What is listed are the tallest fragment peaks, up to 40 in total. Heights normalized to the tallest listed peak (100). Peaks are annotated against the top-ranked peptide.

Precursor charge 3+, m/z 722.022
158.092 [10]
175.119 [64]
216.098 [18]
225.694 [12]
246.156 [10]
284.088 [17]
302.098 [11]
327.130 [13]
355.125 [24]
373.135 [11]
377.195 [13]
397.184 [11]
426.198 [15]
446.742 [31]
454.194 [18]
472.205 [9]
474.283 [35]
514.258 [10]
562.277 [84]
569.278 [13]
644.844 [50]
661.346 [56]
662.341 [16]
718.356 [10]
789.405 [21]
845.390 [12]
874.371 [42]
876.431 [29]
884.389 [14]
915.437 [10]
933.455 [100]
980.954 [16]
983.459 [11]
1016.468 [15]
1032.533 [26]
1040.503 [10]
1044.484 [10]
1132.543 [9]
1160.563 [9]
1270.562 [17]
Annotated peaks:
y(1) +R	175.119
y(2) +A	246.156
y(3) +M	377.195
y(5) +GQ	562.277
y(6) +V	661.346
y(7) +Q	789.405
y(8) +S	876.431
y(9) +G	933.455
y(10) +V	1032.533
b(3) +EGD	302.098
b(4) +A	373.135
b(5) +V	472.205
b(13)	1132.543
y(1)-NH3	158.092
b(3)-H2O	284.088
b(4)-H2O	355.125
b(5)-H2O	454.194
internal SQ	216.098
Putative peptide: EGDAVFVSGAAGAVGSQVGQMAR
Posterior probability: 99%
Intensity explained: 58% | Bonds covered: 12 of 22 | Source protein: NADP-dependent oxidoreductase (OGH68_10940, A0ABY6I5E0) | Position in protein: 149-171 | Taxon: Streptomyces peucetius | Precursor neutral mass: 2163.044 Da | Order taken from the database: E1-D3, F6-A13, G19-Q20

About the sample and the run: The analysed material came from Streptomyces peucetius subsp. caesius. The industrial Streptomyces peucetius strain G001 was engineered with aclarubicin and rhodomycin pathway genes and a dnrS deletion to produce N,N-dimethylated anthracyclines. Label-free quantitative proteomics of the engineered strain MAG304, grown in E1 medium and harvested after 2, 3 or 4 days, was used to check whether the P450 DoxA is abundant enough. Proteins were digested with trypsin. Mass spectrometer: Q Exactive HF. Fragmentation method: HCD.